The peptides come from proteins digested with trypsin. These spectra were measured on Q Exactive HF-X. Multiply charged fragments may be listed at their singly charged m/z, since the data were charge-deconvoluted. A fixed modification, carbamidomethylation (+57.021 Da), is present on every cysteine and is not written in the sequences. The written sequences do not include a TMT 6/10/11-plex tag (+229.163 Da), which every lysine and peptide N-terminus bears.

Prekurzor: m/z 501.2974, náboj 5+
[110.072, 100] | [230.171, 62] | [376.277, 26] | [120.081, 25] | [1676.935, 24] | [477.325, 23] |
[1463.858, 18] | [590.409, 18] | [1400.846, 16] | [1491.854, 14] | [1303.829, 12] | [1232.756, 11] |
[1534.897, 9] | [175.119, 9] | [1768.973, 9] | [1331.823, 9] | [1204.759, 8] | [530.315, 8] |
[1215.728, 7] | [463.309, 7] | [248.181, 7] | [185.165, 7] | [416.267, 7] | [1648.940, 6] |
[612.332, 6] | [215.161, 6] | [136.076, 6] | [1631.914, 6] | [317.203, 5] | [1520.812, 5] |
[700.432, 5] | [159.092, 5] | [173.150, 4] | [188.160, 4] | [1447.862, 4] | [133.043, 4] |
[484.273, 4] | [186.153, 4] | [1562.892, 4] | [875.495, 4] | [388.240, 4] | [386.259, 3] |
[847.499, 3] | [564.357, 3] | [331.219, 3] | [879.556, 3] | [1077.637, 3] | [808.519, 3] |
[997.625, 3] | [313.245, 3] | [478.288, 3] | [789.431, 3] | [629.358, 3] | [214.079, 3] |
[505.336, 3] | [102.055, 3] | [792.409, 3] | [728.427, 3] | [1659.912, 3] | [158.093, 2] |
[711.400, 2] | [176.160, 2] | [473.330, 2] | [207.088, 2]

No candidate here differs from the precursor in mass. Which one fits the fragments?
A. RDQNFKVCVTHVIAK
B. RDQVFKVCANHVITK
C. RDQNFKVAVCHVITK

Choose B, RDQVFKVCANHVITK. Matched b and y ions per candidate: 2 for A, 11 for B and 5 for C.

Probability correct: 99%
Fragment matches: 110.072 [imm(H)], 230.171 [intact tag], 376.277 [y1], 120.081 [imm(F)], 1676.935 [b10], 477.325 [y2], 1463.858 [a8], 590.409 [y3], 1491.854 [b8], 1303.829 [a7], 1232.756 [b6], 1534.897 [a9], 1331.823 [b7], 1204.759 [a6], 1215.728 [b6-NH3], 1648.940 [a10], 612.332 [b3-NH3], 700.432 [a4], 133.043 [imm(C(cam))], 484.273 [b2-NH3], 1562.892 [b9], 875.495 [b5], 847.499 [a5], 808.519 [y5-H2O], 629.358 [b3], 505.336 [internal FK], 728.427 [b4], 1659.912 [b10-NH3], 711.400 [b4-NH3]